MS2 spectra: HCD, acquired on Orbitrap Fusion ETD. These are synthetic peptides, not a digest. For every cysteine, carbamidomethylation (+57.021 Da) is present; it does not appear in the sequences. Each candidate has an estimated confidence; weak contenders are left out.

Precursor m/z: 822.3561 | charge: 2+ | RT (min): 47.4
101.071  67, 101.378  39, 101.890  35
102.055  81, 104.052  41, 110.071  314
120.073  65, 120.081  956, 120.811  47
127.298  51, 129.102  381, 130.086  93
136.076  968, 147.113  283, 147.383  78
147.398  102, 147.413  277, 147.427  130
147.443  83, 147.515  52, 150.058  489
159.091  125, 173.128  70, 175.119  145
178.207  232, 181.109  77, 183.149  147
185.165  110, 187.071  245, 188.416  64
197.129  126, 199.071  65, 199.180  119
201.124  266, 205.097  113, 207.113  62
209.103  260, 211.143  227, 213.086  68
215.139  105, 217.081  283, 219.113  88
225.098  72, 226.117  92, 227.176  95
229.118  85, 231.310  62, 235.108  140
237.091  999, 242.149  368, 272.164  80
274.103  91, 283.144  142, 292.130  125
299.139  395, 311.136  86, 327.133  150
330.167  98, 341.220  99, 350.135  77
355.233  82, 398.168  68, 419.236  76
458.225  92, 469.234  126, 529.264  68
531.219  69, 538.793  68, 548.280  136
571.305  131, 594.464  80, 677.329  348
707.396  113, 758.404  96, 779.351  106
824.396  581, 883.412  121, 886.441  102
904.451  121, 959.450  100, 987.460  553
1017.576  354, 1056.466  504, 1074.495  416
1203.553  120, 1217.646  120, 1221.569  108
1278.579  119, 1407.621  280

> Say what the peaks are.
y1 +M at 150.06, y2 +S at 237.09, b2 +HA at 209.10, b4 +PL at 419.24, b5 +E at 548.28, b6 +E at 677.33, b7 +F at 824.40, b8 +Y at 987.46, b9 +S at 1074.50, b10 +F at 1221.57, b11 +G at 1278.58, b12 +E at 1407.62, b9-H2O at 1056.47, b10-H2O at 1203.55, a2 at 181.11, a8 at 959.45, PL-CO internal at 183.15, GE internal at 187.07, ES-H2O internal at 199.07, FG internal at 205.10, SF-CO internal at 207.11, PL internal at 211.14, ES internal at 217.08, SF internal at 235.11, GES internal at 274.10, FY-CO internal at 283.14, SFG internal at 292.13, FY internal at 311.14, FYS internal at 398.17, PLEE internal at 469.23, PLEEFY internal at 779.35, imm(E) at 102.06, imm(M) at 104.05, imm(H) at 110.07, imm(F) at 120.08, imm(Y) at 136.08

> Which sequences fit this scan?
HAPLEEFYSFGESM [99%]

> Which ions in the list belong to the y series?
y1 and y2.

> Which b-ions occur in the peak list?
b2, b4, b5, b6, b7, b8, b9, b10, b11 and b12.